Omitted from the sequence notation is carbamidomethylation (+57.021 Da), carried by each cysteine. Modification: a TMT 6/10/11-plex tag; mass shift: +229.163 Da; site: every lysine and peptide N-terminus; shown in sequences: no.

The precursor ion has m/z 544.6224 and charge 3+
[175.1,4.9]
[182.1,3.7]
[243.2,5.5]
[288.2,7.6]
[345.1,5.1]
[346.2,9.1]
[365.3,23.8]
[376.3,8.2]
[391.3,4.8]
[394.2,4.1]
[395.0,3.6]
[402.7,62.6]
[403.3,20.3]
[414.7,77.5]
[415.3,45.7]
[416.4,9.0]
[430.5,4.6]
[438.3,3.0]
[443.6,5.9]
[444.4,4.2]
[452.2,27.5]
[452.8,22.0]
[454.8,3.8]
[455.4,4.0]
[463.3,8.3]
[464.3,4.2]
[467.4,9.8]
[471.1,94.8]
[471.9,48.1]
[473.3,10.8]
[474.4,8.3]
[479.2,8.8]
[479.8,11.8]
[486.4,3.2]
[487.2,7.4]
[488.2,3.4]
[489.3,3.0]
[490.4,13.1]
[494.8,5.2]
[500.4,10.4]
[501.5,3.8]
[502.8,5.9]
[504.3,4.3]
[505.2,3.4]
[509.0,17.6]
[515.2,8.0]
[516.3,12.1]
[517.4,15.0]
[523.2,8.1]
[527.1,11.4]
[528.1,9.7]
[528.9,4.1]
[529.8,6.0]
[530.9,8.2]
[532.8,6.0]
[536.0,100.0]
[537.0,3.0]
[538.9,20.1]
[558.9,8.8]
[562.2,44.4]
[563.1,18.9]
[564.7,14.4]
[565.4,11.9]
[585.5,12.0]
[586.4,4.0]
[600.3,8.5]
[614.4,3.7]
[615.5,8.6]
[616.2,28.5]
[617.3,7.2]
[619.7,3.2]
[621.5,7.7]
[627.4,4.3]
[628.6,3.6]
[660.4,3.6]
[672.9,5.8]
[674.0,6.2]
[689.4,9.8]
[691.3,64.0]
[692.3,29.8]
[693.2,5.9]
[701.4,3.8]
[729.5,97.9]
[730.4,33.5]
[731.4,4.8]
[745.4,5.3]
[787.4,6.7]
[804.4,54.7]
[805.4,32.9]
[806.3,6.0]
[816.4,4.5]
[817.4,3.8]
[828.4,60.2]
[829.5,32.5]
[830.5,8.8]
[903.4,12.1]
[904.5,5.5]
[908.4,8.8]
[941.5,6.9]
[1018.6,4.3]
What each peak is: b8++ at 536.0, b5 or b11++ at 729.5, b7++ at 471.1, b6++ at 414.7, y5 at 691.3, y6++ at 402.7, b6 at 828.4, y6 at 804.4, y4 at 562.2, y6 M+1 at 805.4, b6 M+1 at 829.5, y5 M+1 at 692.3, y7++ at 452.2, precursor-H2O+++ at 538.9, y4 M+1 at 563.1, y8++ at 509.0, b3 at 517.4, y7 at 903.4, y5++ at 346.2, y2 at 288.2, b7 at 941.5, y7 M+1 at 904.5, y1 at 175.1
Peptide call: GN(deam)DVLVIECNLR (prob. 85%)
Chemical formula: C66[13C]4H119N18[15N]O23S; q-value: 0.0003; From protein: Carbamoyl-phosphate synthase [ammonia], mitochondrial (Cps1, P07756); Species: Rattus norvegicus

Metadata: The sample is from Rattus norvegicus. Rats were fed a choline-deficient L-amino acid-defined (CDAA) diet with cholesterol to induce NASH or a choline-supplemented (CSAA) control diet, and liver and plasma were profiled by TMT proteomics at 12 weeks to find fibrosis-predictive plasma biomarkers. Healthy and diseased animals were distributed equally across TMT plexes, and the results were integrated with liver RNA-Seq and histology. Sample conditions: strain: Han Wistar (RjHan:WI); time: 12 weeks on diet; diet: CDAA and CSAA animals mixed in one TMT plex. Proteins were digested with trypsin. Data were collected with CID fragmentation on Orbitrap Fusion Lumos. Fragment masses are of low resolution, good to about 0.5 m/z.